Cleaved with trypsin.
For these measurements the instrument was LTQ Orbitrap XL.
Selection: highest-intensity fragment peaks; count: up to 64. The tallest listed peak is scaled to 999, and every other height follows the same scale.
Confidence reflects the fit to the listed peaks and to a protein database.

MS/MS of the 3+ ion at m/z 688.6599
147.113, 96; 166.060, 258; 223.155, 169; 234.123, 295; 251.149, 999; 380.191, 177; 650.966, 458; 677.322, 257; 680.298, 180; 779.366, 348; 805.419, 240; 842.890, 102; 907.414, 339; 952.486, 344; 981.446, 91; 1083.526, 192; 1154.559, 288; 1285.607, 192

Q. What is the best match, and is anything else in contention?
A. LHEGDQVMAMFKENMGVK
ID confidence: 0.99

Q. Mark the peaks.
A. y1 = 147.113, a2 = 223.155, b2 = 251.149, b3 = 380.191, y17 3+ = 650.966, y6 = 677.322, b6 = 680.298, b7 = 779.366, y7 = 805.419, y15 2+ = 842.890, y16 2+ = 907.414, y8 = 952.486, b9 = 981.446, y9 = 1083.526, y10 = 1154.559, y11 = 1285.607